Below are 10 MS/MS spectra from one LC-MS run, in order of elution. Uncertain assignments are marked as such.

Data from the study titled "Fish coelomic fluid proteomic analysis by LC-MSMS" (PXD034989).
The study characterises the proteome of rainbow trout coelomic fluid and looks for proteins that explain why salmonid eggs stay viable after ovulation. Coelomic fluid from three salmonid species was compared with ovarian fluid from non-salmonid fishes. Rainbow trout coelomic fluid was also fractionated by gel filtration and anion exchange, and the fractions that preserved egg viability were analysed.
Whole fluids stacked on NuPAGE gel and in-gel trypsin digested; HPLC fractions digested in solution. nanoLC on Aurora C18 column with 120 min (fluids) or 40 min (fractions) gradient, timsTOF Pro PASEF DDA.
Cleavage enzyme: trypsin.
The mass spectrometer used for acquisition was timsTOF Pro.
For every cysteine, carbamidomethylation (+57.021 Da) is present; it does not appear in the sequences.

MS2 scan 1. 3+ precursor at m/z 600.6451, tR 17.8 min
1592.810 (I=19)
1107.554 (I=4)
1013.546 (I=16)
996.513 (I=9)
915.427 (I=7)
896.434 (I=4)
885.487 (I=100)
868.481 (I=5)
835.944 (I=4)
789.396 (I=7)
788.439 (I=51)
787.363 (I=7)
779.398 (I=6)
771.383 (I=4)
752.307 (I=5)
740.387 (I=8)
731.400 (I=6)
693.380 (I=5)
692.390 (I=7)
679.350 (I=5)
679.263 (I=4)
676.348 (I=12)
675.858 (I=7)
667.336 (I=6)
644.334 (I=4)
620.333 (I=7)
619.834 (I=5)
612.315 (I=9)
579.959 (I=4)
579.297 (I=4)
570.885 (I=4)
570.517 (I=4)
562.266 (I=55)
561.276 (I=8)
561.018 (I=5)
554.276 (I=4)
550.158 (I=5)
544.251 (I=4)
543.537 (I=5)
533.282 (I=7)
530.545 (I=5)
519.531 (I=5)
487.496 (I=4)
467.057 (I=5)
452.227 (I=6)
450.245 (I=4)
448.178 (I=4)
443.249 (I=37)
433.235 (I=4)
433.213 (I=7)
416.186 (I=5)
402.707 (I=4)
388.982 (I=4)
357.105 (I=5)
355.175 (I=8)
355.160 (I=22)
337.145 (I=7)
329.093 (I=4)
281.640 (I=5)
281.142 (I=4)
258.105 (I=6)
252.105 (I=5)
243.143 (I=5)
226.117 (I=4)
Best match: [Gln->pyro-Glu]-QPPQQPQQPPYQKPR
Chance of being right: 90%
Peak labels: 226.117 = int PQ | 416.186 = b(4)-18 | 443.249 = y(7)^2 | 544.251 = b(5)-18 | 562.266 = b(5) | 619.834 = y(10)^2 | 620.333 = y(10)^2 M+1 | 787.363 = b(7) | 788.439 = y(6) | 885.487 = y(7) | 915.427 = b(8) | 996.513 = y(8)-17 | 1013.546 = y(8)

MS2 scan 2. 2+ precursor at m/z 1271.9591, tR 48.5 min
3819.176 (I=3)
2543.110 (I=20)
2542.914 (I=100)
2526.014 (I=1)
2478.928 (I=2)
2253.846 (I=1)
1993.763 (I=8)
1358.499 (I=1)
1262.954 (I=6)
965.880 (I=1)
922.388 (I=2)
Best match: ECMEPYM[Oxidation]DLCM[Oxidation]EPCTQDSSK
Chance of being right: 60%
Peak labels: 922.388 = y(8) | 1262.954 = precursor-18^2 | 1358.499 = y(11) | 1993.763 = y(16) | 2253.846 = y(18) | 2542.914 = precursor

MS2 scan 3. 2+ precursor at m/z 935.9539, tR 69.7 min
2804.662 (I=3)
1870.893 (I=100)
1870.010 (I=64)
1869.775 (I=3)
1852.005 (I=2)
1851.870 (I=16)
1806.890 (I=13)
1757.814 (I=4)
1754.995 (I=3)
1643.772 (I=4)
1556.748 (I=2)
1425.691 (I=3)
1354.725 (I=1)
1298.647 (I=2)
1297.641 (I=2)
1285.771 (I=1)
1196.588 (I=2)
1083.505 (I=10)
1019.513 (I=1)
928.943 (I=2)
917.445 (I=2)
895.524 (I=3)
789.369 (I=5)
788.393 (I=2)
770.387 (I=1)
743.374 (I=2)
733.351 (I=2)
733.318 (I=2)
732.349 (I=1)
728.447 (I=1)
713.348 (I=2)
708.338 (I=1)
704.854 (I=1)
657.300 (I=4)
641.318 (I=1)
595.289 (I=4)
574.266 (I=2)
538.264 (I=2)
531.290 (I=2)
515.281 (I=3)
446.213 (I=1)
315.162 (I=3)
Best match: INSMQTIFFGHGPM[Oxidation]FK
Chance of being right: 99%
Peak labels: 315.162 = b(3) | 446.213 = b(4) | 531.290 = y(5)-64 | 538.264 = y(4) | 574.266 = b(5) | 595.289 = y(5) | 657.300 = b(6)-18 | 713.348 = y(12)^2 | 732.349 = y(6) | 770.387 = b(7)-18 | 788.393 = b(7) | 789.369 = y(7) | 917.445 = b(8)-18 | 1019.513 = y(9)-64 | 1083.505 = y(9) | 1196.588 = y(10) | 1297.641 = y(11) | 1298.647 = y(11) M+1 | 1425.691 = y(12) | 1556.748 = y(13) | 1643.772 = y(14) | 1757.814 = y(15) | 1870.893 = precursor
Probable second peptide in the scan: DGAGDVAFIKPLAVPAAEK, charge 2, m/z 935.01; its peaks: 515.281 = y(5) | 733.318 = b(8) | 895.524 = y(9) | 1354.725 = b(14)

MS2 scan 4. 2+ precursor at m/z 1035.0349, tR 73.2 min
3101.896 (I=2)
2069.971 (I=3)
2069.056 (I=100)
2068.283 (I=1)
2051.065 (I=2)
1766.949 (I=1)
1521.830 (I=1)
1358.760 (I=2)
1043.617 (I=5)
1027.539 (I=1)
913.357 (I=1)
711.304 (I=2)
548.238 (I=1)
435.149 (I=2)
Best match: SSEMIYSDLPSNFKPIIK
Chance of being right: 90%
Peak labels: 435.149 = b(4) | 548.238 = b(5) | 711.304 = b(6) | 913.357 = b(8) | 1043.617 = y(9) | 1358.760 = y(12) | 1521.830 = y(13) | 2069.056 = precursor

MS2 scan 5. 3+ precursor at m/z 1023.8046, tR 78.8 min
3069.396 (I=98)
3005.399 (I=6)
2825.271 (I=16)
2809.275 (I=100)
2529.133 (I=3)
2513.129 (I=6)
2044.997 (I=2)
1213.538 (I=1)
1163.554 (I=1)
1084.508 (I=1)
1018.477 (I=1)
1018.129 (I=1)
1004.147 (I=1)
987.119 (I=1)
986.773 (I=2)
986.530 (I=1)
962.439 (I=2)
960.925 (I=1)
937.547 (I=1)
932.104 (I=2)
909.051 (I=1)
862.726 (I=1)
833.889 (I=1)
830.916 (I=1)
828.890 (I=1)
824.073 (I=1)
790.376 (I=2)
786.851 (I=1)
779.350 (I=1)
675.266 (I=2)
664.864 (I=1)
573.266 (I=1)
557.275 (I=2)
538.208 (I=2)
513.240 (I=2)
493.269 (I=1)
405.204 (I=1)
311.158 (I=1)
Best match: IM[Oxidation]PQASFDQLHMVSETVHDVLHACCK
Chance of being right: 60%
Peak labels: 538.208 = y(4) | 557.275 = b(5) | 675.266 = y(5) | 1018.129 = precursor-17^3 | 1018.477 = y(17)^2 | 2513.129 = y(21) | 2809.275 = y(24) | 3069.396 = precursor

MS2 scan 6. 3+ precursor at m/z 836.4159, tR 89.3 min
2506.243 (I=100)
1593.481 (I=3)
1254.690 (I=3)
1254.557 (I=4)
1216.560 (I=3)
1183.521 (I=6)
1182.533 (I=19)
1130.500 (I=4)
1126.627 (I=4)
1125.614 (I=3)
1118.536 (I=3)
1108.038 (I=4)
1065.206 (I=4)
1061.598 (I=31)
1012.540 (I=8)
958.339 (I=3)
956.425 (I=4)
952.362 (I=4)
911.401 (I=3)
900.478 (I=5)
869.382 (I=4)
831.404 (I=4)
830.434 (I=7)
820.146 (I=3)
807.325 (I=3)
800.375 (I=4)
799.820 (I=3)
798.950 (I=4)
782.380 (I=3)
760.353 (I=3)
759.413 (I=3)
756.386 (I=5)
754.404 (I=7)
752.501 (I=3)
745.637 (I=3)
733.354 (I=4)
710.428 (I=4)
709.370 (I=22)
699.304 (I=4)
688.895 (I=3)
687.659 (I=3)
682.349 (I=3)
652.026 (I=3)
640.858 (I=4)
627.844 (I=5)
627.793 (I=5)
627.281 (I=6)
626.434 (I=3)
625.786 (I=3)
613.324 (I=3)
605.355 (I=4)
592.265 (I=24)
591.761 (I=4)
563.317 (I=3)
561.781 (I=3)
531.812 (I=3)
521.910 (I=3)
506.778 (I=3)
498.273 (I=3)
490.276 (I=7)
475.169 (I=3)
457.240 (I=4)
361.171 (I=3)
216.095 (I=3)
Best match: ILGPNSMLSVLEAPESCGYSLNR
Chance of being right: 90%
Peak labels: 591.761 = y(10)^2 | 627.281 = y(11)^2 | 709.370 = y(6) | 869.382 = y(7) | 956.425 = y(8) | 1012.540 = b(10) | 1125.614 = b(11) | 1126.627 = b(11) M+1 | 1182.533 = y(10) | 1254.690 = b(12)

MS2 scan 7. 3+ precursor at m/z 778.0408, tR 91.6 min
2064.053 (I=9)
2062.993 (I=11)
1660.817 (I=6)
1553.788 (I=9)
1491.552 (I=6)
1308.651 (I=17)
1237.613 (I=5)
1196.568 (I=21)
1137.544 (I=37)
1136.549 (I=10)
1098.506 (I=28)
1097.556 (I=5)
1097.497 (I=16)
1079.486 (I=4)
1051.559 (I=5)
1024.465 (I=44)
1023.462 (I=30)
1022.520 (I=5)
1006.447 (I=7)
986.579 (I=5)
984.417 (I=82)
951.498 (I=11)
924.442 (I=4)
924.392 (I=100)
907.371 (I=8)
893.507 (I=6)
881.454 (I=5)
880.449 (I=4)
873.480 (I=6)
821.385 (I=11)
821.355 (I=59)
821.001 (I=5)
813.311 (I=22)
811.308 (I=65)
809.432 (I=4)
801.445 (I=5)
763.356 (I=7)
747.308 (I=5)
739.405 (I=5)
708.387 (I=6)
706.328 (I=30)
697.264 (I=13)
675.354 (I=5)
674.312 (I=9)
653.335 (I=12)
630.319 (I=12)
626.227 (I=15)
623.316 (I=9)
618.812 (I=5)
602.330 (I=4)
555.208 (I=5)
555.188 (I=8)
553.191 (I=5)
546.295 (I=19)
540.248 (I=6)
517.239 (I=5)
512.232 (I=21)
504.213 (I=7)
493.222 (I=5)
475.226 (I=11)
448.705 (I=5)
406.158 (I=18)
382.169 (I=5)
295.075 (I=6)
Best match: M[Oxidation]M[Oxidation]PYAANLVLVLYDCSGNLR
Chance of being right: 99%
Peak labels: 295.075 = b(2) | 517.239 = int PYAAN | 540.248 = y(9)-18^2 | 546.295 = y(5) | 555.188 = b(4) | 626.227 = b(5) | 630.319 = int PYAANL | 697.264 = b(6) | 706.328 = y(6) | 747.308 = b(7)-64 | 809.432 = y(14)-18^2 | 811.308 = b(7) | 821.355 = y(7) | 880.449 = y(16)-18^2 | 907.371 = b(8)-17 | 924.392 = b(8) | 984.417 = y(8) | 1006.447 = b(9)-17 | 1023.462 = b(9) | 1079.486 = y(9)-18 | 1097.497 = y(9) | 1136.549 = b(10) | 1196.568 = y(10)

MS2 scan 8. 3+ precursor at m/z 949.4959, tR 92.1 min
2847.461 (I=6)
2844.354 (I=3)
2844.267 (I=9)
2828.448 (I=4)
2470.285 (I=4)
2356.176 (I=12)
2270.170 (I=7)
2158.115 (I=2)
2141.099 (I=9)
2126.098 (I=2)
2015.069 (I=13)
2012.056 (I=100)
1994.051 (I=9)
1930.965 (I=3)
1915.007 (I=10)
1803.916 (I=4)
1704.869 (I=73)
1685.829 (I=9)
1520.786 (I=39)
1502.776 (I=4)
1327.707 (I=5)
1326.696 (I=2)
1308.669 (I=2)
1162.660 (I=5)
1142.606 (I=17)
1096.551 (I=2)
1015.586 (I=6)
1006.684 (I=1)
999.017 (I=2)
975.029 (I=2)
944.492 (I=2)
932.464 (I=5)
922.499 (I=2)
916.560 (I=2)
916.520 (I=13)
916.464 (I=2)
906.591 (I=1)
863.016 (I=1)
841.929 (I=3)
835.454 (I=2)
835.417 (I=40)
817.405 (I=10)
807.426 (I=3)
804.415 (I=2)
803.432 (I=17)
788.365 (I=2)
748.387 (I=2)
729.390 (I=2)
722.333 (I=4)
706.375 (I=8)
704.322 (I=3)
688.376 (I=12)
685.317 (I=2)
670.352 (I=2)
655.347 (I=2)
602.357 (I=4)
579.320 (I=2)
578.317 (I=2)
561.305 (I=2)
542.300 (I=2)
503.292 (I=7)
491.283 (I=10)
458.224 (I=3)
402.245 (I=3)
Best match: YTILSQEPPLPSPNM[Oxidation]FVINSVTGGIR
Chance of being right: 99%
Peak labels: 402.245 = y(4) | 458.224 = int LSQE | 491.283 = b(4) | 503.292 = y(5) | 578.317 = b(5) | 602.357 = y(6) | 655.347 = y(12)^2 | 706.375 = b(6) | 803.432 = y(8) | 804.415 = y(15)^2 | 807.426 = a(7) | 817.405 = b(7)-18 | 835.417 = b(7) | 916.520 = y(9) | 932.464 = b(8) | 1015.586 = y(10) | 1142.606 = b(10) | 1162.660 = y(11) | 1308.669 = b(12)-18 | 1326.696 = b(12) | 1502.776 = y(14)-18 | 1520.786 = y(14) | 1704.869 = y(16) | 1915.007 = y(18) | 1930.965 = b(17) | 1994.051 = y(19)-18 | 2012.056 = y(19) | 2141.099 = y(20) | 2356.176 = y(22)

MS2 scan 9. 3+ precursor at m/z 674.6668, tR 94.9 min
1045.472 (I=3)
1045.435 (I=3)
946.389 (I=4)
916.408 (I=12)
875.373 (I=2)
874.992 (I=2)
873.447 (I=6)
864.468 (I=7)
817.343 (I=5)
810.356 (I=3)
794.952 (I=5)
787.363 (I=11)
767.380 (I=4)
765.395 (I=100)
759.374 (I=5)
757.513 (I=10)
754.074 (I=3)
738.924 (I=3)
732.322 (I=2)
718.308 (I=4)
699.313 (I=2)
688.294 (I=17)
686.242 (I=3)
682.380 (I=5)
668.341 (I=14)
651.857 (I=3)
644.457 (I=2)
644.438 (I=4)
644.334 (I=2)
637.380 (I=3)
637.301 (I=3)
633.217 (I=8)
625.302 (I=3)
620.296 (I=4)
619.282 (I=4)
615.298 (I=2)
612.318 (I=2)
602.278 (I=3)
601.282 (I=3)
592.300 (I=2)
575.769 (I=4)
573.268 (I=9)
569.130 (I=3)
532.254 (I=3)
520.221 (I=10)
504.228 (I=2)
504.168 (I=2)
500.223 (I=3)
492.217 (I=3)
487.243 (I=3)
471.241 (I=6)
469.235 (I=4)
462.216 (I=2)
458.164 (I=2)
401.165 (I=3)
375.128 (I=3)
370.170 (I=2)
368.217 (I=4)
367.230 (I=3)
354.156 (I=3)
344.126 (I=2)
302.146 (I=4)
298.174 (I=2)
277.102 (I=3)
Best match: AELVCDVEELVPGFMSVK
Chance of being right: 90%
Peak labels: 367.230 = int LVPG | 471.241 = int VEEL | 520.221 = int PGFMS | 573.268 = b(5) | 668.341 = y(6) | 688.294 = b(6) | 759.374 = a(7) | 765.395 = y(7) | 787.363 = b(7) | 864.468 = y(8) | 916.408 = b(8)

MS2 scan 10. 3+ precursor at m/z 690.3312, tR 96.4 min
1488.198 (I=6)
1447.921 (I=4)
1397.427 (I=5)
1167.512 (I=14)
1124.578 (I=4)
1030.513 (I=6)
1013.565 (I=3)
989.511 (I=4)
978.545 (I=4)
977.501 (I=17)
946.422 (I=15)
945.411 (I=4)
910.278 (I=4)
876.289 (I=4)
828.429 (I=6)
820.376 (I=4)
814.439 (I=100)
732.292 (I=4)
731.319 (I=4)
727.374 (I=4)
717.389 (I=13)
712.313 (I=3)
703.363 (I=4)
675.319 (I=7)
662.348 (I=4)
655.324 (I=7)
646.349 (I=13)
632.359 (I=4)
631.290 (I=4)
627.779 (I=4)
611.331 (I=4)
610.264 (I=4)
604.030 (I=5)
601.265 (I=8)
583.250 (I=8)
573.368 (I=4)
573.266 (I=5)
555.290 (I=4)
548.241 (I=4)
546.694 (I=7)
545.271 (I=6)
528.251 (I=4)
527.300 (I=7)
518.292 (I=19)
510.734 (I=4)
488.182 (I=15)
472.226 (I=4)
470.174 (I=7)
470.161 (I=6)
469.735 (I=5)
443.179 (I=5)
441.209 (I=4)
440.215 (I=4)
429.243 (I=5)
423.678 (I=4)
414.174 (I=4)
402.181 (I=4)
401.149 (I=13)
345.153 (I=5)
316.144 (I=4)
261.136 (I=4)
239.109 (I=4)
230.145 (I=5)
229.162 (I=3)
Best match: [Gln->pyro-Glu]-QSAMSIMNVFYPAGASGLNK
Chance of being right: 99%
Peak labels: 401.149 = b(4) | 441.209 = int PAGASG | 470.174 = b(5)-18 | 488.182 = b(5) | 518.292 = y(5) | 573.266 = a(6) | 583.250 = b(6)-18 | 601.265 = b(6) | 646.349 = y(7) | 717.389 = y(8) | 732.292 = b(7) | 814.439 = y(9) | 945.411 = b(9) | 977.501 = y(10) | 1124.578 = y(11)